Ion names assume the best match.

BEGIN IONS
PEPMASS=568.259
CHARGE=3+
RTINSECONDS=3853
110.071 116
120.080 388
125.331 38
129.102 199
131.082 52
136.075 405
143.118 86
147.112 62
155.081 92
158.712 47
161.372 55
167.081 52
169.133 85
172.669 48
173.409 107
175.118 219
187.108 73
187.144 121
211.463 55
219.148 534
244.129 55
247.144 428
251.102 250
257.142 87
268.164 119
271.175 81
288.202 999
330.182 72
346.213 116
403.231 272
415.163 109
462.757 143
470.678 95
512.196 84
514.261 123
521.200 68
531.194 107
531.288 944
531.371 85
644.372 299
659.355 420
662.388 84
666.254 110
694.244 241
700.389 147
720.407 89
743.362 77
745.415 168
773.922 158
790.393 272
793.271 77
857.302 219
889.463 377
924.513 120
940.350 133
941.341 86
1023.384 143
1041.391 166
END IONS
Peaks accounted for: imm H at 110.071; imm Y at 136.075; y1 at 175.118; a2 at 251.102; y4-H2O²⁺ at 257.142; y2-NH3 at 271.175; y2 at 288.202; y3 at 403.231; b7-H2O²⁺ at 470.678; y4-NH3 at 514.261; b8-H2O²⁺ at 521.200; y4 at 531.288; y5 at 644.372; a5 at 666.254; b5 at 694.244; y6 at 745.415; b6 at 857.302; b7-H2O at 940.350; b8-H2O at 1041.391
Sequences that fit:
1. DYS[+27.9949]HYYTTIQDLR (0.75)
2. [+27.9949]-DYSHYYTTIQDLR (0.10)
3. none of these (0.15)
The site of the modification is ambiguous.
Measured neutral mass: 1701.755 Da

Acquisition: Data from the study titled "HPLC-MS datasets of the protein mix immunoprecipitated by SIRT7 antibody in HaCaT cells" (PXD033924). Sample from Homo sapiens. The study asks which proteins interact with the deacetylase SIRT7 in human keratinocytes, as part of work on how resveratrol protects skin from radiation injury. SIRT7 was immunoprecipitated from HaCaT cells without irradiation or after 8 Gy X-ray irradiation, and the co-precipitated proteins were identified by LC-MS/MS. Sample conditions: strain: HaCaT; material: keratinocyte cell lysate; medium: DMEM with 10% fetal bovine serum. Enzyme used for proteolysis: trypsin. The mass spectrometer used was Orbitrap Fusion, with HCD as the fragmentation method.